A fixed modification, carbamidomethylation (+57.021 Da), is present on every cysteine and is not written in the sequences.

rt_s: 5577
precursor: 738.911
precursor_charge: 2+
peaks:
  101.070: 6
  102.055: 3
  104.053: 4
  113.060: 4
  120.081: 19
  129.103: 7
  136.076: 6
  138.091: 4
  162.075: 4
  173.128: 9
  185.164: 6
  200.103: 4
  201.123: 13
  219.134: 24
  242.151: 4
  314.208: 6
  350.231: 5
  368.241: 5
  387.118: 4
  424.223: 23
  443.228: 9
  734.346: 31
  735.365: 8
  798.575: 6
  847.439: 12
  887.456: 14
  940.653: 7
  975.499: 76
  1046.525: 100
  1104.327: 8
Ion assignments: y2 +SL (219.134) | b8 (847.439) | b9 +Q (975.499) | b10 +A (1046.525) | y2-H2O (201.123) | y3-H2O (314.208) | a3 (242.151) | internal QA (200.103) | immonium Q (101.070) | immonium M (104.053) | immonium Y (136.076)
Peptide candidates:
1. TPAMYVAIQAVLSL [0.90]
Modifications: none
Calculated mass: 1475.8058 Da
Explained intensity: 59%
Precursor neutral mass: 1475.807 Da
Order taken from the database: T1-I8, V11-L12, S13-L14

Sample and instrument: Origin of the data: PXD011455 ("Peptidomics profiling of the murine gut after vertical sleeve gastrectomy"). The biological source of the sample is Mus musculus. Sample conditions: extract: 80% acetonitrile supernatant, HLB solid phase extraction, reduced and alkylated peptides. Measurement was carried out with no protease digestion. Note that the instrument was Q Exactive.